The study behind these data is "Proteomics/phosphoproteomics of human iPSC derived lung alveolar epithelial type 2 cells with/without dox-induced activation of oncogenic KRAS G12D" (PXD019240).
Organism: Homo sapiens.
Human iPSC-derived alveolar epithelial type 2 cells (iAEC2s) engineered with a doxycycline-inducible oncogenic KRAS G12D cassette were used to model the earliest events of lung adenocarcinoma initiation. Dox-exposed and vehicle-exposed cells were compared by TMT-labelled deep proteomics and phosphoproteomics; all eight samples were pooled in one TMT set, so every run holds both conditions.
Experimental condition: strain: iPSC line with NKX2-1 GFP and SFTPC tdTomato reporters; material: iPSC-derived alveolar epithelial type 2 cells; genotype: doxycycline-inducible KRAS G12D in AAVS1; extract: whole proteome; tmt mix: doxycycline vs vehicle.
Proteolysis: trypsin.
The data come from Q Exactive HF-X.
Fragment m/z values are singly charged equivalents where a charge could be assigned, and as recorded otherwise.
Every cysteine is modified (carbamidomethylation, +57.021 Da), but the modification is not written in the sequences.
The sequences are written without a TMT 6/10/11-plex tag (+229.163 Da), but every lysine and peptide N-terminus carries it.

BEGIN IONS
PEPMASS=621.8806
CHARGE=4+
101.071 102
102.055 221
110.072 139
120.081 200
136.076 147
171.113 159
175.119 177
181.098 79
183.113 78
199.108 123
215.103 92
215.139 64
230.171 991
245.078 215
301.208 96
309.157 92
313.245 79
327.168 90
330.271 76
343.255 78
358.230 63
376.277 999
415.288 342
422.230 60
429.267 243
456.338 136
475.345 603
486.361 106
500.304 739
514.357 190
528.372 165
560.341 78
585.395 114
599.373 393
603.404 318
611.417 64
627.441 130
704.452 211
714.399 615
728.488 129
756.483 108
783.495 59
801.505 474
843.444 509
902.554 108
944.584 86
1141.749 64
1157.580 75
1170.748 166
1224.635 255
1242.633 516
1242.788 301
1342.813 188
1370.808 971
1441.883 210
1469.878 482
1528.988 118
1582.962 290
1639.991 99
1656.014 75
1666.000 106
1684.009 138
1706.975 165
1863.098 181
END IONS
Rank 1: AGAAVDELGKVLTPTQVK [99%]
Modifications: only the fixed ones
Error: +0.1 ppm
Matched intensity: 77%
Backbone bonds with an ion: 16 of 17
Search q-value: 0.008
Protein match: Phosphatidylethanolamine-binding protein 1 (PEBP1, P30086)
Residues: 30-47
Taxon: Homo sapiens
Observed mass: 2483.493 Da
Termini: one end was not made by the enzyme
Residues the ladder does not order: G9-K10
Peak labels:
376.277  y1
475.345  y2
603.404  y3
704.452  y4
801.505  y5
902.554  y6
1528.988  y10
301.208  b1
358.230  b2
429.267  b3
500.304  b4
599.373  b5
714.399  b6
843.444  b7
1370.808  b10
1469.878  b11
1582.962  b12
1684.009  b13
585.395  y3-H2O
783.495  y5-H2O
756.483  y10-NH3(2+)
1666.000  b13-H2O
1342.813  a10
1441.883  a11
1656.014  a13
171.113  int(AV)
181.098  int(TP-H2O)
199.108  int(TP)
215.103  int(VD)
215.139  int(LT)
245.078  int(DE)
309.157  int(PTQ-H2O)
327.168  int(PTQ)
415.288  int(GK)
514.357  int(GKV)
528.372  int(LGK)
627.441  int(LGKV)
101.071  Q immonium
102.055  E immonium
230.171  intact tag